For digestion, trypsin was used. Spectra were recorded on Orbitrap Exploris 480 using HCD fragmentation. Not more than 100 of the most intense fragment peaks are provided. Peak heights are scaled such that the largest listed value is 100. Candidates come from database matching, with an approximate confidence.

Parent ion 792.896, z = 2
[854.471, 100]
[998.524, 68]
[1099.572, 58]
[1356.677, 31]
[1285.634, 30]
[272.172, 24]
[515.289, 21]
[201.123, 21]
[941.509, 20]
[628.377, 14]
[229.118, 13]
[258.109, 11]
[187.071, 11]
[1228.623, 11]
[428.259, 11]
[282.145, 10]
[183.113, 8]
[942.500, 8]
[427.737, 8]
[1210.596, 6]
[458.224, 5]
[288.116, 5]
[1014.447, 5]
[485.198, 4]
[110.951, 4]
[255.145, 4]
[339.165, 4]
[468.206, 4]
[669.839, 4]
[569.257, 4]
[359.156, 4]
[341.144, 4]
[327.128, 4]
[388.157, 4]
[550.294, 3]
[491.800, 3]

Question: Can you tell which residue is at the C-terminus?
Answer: Arginine (R)

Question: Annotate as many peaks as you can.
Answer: 272.172 y2+ +PR, 428.259 y4+ +GV, 515.289 y5+ +S, 628.377 y6+ +L, 854.471 y8+ +PE, 427.737 y8++, 941.509 y9+ +S, 998.524 y10+ +G, 1099.572 y11+ +T, 550.294 y11++, 1228.623 y12+ +E, 1285.634 y13+ +G, 1356.677 y14+ +A, 229.118 b2+ +EV, 255.145 y2-NH3+, 1210.596 y12-H2O+, 669.839 y14-H2O++, 282.145 b3-H2O+, 339.165 b4-H2O+, 468.206 b5-H2O+, 569.257 b6-H2O+, 201.123 a2+, 187.071 internal GE, 258.109 internal AGE, 288.116 internal GET, 359.156 internal AGET

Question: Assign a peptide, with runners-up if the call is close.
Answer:
  EVAGETGSPELSGVPR, high, 99%